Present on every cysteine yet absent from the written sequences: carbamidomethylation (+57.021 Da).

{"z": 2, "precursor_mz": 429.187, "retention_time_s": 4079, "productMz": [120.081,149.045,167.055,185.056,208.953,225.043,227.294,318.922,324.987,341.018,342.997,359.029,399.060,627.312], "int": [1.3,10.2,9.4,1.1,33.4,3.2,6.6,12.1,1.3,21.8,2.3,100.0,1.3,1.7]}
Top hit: DDFDAFK
Confidence: 60%
Neutral mass: 856.359 Da
Peak assignments:
| m/z | ion |
|---|---|
| 120.081 | F immonium |
| 627.312 | y5 |

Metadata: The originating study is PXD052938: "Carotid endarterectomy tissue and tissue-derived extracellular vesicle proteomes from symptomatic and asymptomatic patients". Sample from Homo sapiens. The digestion used trypsin. Note that the data were acquired on Orbitrap Exploris 480 with HCD fragmentation.